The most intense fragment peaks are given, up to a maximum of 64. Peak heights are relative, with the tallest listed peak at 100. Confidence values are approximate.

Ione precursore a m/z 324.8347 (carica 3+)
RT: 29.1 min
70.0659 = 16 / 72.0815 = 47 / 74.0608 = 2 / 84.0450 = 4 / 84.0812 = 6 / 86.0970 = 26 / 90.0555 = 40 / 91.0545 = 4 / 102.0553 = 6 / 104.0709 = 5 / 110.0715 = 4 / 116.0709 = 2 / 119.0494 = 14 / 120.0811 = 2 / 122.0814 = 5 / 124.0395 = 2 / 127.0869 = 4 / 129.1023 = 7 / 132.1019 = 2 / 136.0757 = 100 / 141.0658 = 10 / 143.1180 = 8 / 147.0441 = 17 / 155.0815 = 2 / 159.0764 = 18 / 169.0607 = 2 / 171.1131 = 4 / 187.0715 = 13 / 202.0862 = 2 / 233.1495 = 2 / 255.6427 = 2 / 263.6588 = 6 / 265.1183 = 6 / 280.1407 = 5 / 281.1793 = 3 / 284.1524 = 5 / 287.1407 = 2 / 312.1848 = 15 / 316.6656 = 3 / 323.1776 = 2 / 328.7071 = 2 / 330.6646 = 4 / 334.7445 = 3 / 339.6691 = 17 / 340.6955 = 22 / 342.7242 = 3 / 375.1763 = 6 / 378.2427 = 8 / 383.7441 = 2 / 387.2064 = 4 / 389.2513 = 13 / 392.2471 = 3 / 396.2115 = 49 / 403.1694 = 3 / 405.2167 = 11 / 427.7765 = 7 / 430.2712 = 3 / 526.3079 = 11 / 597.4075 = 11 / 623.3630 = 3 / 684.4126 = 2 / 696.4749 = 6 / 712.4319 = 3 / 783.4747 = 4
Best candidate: YEGPHRTL (prob. 99%)
Calculated mass: 971.4825 Da; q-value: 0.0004; Neutral mass: 971.482 Da
Fragment matches:
70.0659  immonium P
74.0608  immonium T
84.0450  immonium E-H2O
86.0970  immonium L/I
102.0553  immonium E
110.0715  immonium H
127.0869  internal GP-CO
132.1019  y1+
136.0757  immonium Y
155.0815  internal GP
159.0764  internal EG-CO
169.0607  internal EG-H2O
187.0715  internal EG
233.1495  y2+
263.6588  y4++
265.1183  a2+
312.1848  y5++
340.6955  y6++
389.2513  y3+
396.2115  y7-H2O++
405.2167  y7++
526.3079  y4+
623.3630  y5+

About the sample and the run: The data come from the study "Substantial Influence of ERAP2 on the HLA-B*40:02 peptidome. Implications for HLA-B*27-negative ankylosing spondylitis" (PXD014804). Sample from Homo sapiens. Conditions of this sample: strain: HMy2.C1R transfected with HLA-B*40:02; material: B lymphoblastoid cells; extract: HLA class I-bound peptides (W6/32 immunoaffinity, acid elution). The samples were not digested with a protease. Measured on Q Exactive (HCD).